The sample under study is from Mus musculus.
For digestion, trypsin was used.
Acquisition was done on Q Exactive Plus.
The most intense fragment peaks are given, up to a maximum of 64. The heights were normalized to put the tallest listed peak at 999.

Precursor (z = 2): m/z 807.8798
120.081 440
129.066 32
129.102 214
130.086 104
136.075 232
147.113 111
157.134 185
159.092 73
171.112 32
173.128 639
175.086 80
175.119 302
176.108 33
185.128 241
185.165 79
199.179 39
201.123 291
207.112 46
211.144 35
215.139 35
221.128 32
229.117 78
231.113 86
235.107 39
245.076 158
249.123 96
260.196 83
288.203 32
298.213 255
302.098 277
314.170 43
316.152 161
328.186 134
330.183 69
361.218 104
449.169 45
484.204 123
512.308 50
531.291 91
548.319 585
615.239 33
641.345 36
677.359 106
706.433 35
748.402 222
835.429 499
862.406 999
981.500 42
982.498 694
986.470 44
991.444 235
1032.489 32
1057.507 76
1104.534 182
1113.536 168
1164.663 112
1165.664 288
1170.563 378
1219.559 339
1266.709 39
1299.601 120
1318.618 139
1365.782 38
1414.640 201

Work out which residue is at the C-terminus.
Arginine (R)

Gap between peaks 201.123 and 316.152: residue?
A gap of 115.029 fits aspartate (D), residue mass 115.027.

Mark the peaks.
175.119 -> y(1) +R, 288.203 -> y(2) +L, 548.319 -> y(4) +PY, 677.359 -> y(5) +E, 748.402 -> y(6) +A, 835.429 -> y(7) +S, 982.498 -> y(8) +F, 1113.536 -> y(9) +M, 1170.563 -> y(10) +G, 1299.601 -> y(11) +E, 1414.640 -> y(12) +D, 201.123 -> b(2) +SI, 316.152 -> b(3) +D, 531.291 -> y(4)-NH3, 484.204 -> b(5)-H2O, 615.239 -> b(6)-H2O, 173.128 -> a(2), 207.112 -> int. FS-CO, 229.117 -> int. ID, 235.107 -> int. FS, 245.076 -> int. DE, 302.098 -> int. DEG, 120.081 -> imm(F), 136.075 -> imm(Y)

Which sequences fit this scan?
- SIDEGMFSAEPYLR (99%)